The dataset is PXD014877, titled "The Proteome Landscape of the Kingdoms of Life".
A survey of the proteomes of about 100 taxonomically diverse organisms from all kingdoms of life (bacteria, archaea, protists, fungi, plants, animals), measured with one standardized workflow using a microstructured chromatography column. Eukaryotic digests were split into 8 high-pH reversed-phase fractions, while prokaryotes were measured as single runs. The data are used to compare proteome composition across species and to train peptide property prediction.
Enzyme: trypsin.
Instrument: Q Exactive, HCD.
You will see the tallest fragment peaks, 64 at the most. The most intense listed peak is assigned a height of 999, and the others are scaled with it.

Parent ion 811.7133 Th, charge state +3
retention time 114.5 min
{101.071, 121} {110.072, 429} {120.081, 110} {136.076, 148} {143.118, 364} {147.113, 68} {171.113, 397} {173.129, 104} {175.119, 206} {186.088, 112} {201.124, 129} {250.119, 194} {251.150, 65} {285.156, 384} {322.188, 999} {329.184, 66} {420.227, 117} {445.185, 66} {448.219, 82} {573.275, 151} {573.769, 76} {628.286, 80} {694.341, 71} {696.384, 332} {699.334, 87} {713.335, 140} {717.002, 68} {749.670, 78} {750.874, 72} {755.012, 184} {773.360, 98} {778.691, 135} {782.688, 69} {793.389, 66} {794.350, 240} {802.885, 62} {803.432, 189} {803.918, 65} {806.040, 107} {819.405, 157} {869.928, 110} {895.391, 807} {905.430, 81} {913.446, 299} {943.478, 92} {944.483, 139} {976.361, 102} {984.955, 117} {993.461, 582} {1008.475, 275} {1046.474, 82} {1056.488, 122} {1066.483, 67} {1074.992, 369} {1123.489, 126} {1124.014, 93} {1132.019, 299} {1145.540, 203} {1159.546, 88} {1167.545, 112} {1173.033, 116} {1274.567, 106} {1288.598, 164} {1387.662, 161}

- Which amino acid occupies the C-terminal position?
  That is arginine (R).

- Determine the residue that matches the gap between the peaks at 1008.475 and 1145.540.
  The distance between the peaks is 137.065, which fits the residue mass of histidine (H), 137.059.

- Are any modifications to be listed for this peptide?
  Yes, namely carbamidomethylation on C5.

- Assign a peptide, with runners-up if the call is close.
  VANYC(+57.02)STHLLEHITNNEDFR (secure)

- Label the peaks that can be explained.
  y1 +R	175.119
y2 +F	322.188
y6	794.350
y7 +T	895.391
y8 +I	1008.475
y9 +H	1145.540
y9++	573.275
y10 +E	1274.567
y11 +L	1387.662
y11++	694.341
y12++ +L	750.874
y13++ +H	819.405
y14++ +T	869.928
y15++ +S	913.446
y16++ +C(+57.02)	993.461
y17++ +Y	1074.992
y17+++	717.002
y18++ +N	1132.019
y18+++	755.012
y19+++ +A	778.691
b2 +VA	171.113
b3 +N	285.156
b4 +Y	448.219
b9	1046.474
b11 +LE	1288.598
b12++ +H	713.335
y16-NH3++	984.955
y17-NH3++	1066.483
a2	143.118
a4	420.227
precursor-NH3+++	806.040
int(AN)	186.088
int(HL)	251.150
int(ITN)	329.184
immonium H	110.072
immonium F	120.081
immonium Y	136.076